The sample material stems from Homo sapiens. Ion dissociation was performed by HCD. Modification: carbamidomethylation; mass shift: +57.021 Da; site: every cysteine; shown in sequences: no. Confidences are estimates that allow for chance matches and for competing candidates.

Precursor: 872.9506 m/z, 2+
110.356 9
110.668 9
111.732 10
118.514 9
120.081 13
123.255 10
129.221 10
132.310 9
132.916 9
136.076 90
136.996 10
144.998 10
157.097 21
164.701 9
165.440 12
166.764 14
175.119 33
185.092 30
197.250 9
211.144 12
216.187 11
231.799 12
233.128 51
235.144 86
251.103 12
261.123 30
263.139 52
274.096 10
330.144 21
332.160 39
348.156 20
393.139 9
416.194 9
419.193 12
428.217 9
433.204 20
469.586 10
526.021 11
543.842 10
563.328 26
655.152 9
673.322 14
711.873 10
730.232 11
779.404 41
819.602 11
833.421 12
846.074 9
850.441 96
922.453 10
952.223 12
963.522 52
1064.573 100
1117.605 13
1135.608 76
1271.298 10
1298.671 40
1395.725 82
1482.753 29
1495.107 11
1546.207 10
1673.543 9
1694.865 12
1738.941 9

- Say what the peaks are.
  y1 +R = 175.119; y4 +FLQ = 563.328; y6 +SE = 779.404; y7 +A = 850.441; y8 +L = 963.522; y9 +T = 1064.573; y10 +A = 1135.608; y11 +Y = 1298.671; y12 +P = 1395.725; y13 +S = 1482.753; b2 +VY = 263.139; y7-17 = 833.421; y10-18 = 1117.605; b3-18 = 332.160; a2 = 235.144; internal SP-28 = 157.097; internal SP = 185.092; internal PY-28 = 233.128; internal YS = 251.103; internal PY = 261.123; internal YSP-18 = 330.144; internal YSP = 348.156; internal SPYA = 419.193; internal PYAT = 433.204; immonium F = 120.081; immonium Y = 136.076

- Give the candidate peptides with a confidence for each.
  1. VYSPYATLASEFLQR - 99%

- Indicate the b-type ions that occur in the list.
  b2.

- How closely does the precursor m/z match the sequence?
  The calculated value is m/z 872.9489, and the resulting error is +2.0 ppm.

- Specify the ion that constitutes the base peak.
  The identity of the m/z 1064.573 peak is y9: the last 9 residues (TLASEFLQR), charge 1+.

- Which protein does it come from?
  UDP-glucuronosyltransferase 1A1 (UGT1A1, P22309), residues 226 to 240.